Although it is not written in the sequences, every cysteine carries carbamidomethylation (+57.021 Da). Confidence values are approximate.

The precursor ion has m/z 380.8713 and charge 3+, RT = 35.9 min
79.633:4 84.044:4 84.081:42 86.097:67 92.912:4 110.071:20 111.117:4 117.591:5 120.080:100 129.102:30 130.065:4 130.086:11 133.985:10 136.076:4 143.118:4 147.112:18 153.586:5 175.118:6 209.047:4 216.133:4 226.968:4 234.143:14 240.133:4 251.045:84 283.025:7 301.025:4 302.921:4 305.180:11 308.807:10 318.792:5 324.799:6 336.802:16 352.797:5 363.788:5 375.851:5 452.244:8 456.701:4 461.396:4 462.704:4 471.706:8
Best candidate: KQLDGFFASK (probable)
Modifications: none
Molecular formula: C53H81N13O15
Theoretical neutral mass: 1139.5975 Da
Intensity explained: 56%
Backbone bonds with an ion: 4 of 9
Protein match: AmmeMemoRadiSam system protein B (NITMOv2_3296, A0A0K2GFQ7)
Precursor neutral mass: 1139.592 Da
Fragment matches:
  147.11 y1+
  234.14 y2+
  305.18 y3+
  452.24 y4+
  129.10 y1-H2O+
  130.09 y1-NH3+
  216.13 y2-H2O+
  240.13 b2-NH3+
  120.08 b2-H2O++
  84.04 immonium Q-NH3
  84.08 immonium K-NH3
  86.10 immonium L/I

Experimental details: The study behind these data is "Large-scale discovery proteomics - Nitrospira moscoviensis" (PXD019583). Source organism: Nitrospira moscoviensis. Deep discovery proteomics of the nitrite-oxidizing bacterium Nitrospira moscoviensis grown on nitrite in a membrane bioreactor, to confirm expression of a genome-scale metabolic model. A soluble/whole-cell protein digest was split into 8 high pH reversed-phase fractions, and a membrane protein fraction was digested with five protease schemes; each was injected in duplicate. Sample details: run type: fraction series; strain: M-1; genome: NZ_CP011801.1; material: cells; medium: NOB mineral salts medium with nitrite; setting: membrane bioreactor, steady state; extract: soluble protein fraction, high pH reversed-phase fractionated; fraction: high pH fraction 6. Digestion: trypsin. Tandem mass spectra were obtained on Q Exactive.